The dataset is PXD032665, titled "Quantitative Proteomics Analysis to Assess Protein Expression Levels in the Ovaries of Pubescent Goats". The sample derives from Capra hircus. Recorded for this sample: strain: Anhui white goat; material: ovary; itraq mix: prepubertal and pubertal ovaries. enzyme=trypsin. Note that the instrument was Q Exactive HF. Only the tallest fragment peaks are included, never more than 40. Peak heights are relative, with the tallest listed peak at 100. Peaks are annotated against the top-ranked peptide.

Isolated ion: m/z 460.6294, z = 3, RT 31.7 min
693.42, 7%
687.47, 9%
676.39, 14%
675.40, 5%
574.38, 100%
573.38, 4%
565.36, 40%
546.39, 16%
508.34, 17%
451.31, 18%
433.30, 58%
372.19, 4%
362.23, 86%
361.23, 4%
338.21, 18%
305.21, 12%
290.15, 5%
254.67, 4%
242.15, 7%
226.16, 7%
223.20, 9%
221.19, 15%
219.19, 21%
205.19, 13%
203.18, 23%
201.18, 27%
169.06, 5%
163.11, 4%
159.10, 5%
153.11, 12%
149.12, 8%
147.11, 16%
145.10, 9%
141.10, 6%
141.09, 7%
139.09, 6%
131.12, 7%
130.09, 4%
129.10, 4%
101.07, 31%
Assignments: 101.07 imm. Q, 226.16 y1 2+, 242.15 internal IQ, 254.67 y2 2+, 305.21 tag ion, 362.23 b1, 433.30 a2, 451.31 y1, 508.34 y2, 546.39 a3, 565.36 y3, 574.38 b3, 675.40 y4-H2O, 676.39 y4-NH3, 687.47 b4, 693.42 y4
First choice: [iTRAQ8plex]-GVIIQGGK[iTRAQ8plex]
Probability correct: 99%
Modified residues: an iTRAQ 8-plex tag on the N-terminus and an iTRAQ 8-plex tag on K8
Observed mass: 1378.866 Da
Residues the ladder does not order: V2-I3